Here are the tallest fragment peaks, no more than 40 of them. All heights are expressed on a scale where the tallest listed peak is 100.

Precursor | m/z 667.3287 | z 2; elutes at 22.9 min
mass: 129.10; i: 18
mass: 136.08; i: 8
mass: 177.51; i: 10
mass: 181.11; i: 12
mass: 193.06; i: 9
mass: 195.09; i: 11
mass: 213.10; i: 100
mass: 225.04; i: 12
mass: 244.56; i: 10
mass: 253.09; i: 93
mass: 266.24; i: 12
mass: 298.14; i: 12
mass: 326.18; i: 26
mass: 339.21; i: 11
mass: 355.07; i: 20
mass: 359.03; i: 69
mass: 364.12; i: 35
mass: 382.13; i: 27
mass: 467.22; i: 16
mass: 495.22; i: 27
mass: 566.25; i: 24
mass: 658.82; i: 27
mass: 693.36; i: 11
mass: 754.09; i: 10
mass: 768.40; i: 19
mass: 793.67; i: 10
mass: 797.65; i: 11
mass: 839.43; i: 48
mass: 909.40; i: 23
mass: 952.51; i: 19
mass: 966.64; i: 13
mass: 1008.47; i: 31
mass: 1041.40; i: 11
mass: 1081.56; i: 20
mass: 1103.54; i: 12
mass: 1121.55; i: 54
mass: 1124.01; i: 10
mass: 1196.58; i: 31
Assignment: HDELAGGTQVLHG - 99%
Elemental formula: C56H88N18O20; Monoisotopic mass: 1332.6422 Da; Error: +0.5 ppm; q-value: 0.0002
Peaks accounted for: {"195.09": "y2-H2O", "213.10": "y2", "253.09": "b2", "326.18": "y3", "364.12": "b3-H2O", "382.13": "b3", "467.22": "a4", "495.22": "b4", "566.25": "b5", "693.36": "y7-H2O", "768.40": "y8", "839.43": "y9", "909.40": "b9", "952.51": "y10", "1008.47": "b10", "1081.56": "y11", "1103.54": "b11-H2O", "1121.55": "b11", "1196.58": "y12"}

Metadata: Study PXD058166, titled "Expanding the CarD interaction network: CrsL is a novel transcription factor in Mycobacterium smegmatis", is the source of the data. Species: Mycolicibacterium smegmatis. Recorded for this sample: material: cells; genotype: CarD-FLAG; treatment: anhydrotetracycline induction; dose: 1 ng/mL anhydrotetracycline; time: stationary phase (24 h); medium: Middlebrook 7H9 with 0.2% glycerol and 0.05% Tween 80; extract: anti-FLAG immunoprecipitation eluate. Enzyme: trypsin. Acquisition details: instrument Orbitrap Fusion Lumos, fragmentation HCD.